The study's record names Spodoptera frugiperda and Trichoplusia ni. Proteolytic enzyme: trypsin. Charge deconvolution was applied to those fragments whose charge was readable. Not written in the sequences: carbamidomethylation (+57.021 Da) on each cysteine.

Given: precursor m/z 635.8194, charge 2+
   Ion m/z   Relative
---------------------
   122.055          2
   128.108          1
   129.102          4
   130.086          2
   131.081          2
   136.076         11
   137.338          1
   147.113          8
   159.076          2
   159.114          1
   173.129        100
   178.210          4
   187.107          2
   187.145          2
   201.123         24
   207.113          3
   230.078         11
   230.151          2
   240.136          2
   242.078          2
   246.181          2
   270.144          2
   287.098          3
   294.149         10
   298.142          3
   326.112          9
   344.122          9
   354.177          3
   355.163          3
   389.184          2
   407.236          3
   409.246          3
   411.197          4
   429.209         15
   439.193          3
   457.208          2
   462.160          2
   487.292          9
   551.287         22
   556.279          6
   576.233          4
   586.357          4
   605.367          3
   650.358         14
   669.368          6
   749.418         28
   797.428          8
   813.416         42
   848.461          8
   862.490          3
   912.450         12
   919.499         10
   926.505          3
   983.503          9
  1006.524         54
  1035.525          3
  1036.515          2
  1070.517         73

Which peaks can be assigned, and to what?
{"129.102": "y1-H2O", "130.086": "y1-NH3", "131.081": "int(SA-CO)", "136.076": "imm. Y", "147.113": "y1", "159.076": "int(SA)", "159.114": "int(VS-CO)", "173.129": "a2", "187.107": "int(VS)", "201.123": "b2", "246.181": "y2", "270.144": "b3-H2O", "389.184": "int(QLM(ox))", "409.246": "y3", "556.279": "y4", "605.367": "y5-CH4SO", "669.368": "y5", "797.428": "y6", "912.450": "y7", "983.503": "y8", "1006.524": "y9-CH4SO", "1070.517": "y9"}

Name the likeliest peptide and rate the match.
{"TVSADQLM(ox)YVK": 0.99}